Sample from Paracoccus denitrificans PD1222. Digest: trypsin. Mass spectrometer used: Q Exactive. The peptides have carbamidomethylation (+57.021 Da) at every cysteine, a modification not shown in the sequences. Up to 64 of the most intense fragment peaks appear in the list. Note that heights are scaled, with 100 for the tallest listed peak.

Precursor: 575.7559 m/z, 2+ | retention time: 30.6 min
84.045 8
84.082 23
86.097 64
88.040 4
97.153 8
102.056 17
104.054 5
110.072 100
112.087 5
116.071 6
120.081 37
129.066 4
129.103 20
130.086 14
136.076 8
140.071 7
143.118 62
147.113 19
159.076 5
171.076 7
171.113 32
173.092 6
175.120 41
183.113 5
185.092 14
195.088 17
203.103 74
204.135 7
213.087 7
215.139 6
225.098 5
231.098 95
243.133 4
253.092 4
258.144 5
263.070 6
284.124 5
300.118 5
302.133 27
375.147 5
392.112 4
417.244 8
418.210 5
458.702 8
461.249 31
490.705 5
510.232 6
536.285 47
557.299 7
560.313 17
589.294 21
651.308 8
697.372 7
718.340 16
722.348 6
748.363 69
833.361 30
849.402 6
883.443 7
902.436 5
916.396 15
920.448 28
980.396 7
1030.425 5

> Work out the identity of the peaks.
imm. L/I (86.097); a2 (143.118); y1 (175.120); b2 (171.113); y7 (833.361); y5 (589.294); imm. E (102.056); y6 (718.340); y8-CH4SO (916.396); y8-CH4SO^2 (458.702); imm. E-H2O (84.045); y3 (417.244); y8 (980.396); y8^2 (490.705); imm. M (104.054); imm. R-NH3 (112.087); internal-M(ox)DE (392.112); imm. D (88.040)

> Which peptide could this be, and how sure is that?
AVM(ox)DEGDLER (prob. 99%)

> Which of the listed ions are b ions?
b2.

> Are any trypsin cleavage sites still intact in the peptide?
Count: 0.